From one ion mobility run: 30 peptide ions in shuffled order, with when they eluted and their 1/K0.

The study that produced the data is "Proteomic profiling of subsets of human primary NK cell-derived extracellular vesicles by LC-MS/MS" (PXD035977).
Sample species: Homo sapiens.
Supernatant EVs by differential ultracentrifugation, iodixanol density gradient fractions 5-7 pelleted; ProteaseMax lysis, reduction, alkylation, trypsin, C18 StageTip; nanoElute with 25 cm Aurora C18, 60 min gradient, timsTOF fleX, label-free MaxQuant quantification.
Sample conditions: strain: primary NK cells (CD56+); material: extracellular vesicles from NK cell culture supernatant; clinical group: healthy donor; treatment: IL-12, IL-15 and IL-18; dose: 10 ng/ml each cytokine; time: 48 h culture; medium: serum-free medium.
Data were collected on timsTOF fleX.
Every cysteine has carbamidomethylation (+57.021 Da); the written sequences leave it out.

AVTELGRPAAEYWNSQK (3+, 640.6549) RT 22.2 min; 1/K0 = 0.916
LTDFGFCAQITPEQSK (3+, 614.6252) RT 33.2 min; 1/K0 = 0.866
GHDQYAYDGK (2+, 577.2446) RT 7.3 min; 1/K0 = 0.866
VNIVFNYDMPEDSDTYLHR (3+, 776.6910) RT 36.6 min; 1/K0 = 0.969
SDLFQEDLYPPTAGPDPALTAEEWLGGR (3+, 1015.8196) RT 57.3 min; 1/K0 = 1.062
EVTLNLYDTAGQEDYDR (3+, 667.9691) RT 30.9 min; 1/K0 = 0.917
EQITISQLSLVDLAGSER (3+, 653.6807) RT 46.1 min; 1/K0 = 0.931
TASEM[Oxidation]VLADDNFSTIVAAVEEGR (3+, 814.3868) RT 52.2 min; 1/K0 = 1.027
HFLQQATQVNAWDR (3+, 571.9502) RT 23.6 min; 1/K0 = 0.860
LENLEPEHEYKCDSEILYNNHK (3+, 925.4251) RT 20.7 min; 1/K0 = 1.096
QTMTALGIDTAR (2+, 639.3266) RT 22.0 min; 1/K0 = 0.947
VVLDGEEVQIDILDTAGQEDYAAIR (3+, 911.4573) RT 51.3 min; 1/K0 = 1.086
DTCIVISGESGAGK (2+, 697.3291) RT 17.8 min; 1/K0 = 0.941
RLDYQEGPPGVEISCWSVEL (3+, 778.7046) RT 49.6 min; 1/K0 = 0.903
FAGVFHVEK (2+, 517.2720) RT 16.3 min; 1/K0 = 0.858
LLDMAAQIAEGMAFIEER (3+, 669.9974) RT 59.1 min; 1/K0 = 0.948
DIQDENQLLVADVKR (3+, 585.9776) RT 25.8 min; 1/K0 = 0.859
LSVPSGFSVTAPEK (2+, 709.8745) RT 29.5 min; 1/K0 = 0.982
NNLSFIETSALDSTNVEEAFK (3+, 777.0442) RT 47.6 min; 1/K0 = 1.026
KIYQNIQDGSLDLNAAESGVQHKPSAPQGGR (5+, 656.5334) RT 21.4 min; 1/K0 = 0.950
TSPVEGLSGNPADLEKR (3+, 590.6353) RT 21.3 min; 1/K0 = 0.871
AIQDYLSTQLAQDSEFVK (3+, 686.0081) RT 44.2 min; 1/K0 = 0.927
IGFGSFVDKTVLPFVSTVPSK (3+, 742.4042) RT 51.2 min; 1/K0 = 0.914
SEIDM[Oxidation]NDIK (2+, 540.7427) RT 10.8 min; 1/K0 = 0.857
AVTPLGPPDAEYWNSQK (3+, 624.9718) RT 31.1 min; 1/K0 = 0.865
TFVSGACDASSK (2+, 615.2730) RT 10.2 min; 1/K0 = 0.874
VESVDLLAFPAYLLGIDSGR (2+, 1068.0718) RT 63.8 min; 1/K0 = 1.199
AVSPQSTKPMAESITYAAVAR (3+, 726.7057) RT 24.3 min; 1/K0 = 0.924
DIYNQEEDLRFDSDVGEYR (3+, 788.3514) RT 31.6 min; 1/K0 = 0.920
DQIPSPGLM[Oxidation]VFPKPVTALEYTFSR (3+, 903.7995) RT 51.6 min; 1/K0 = 1.000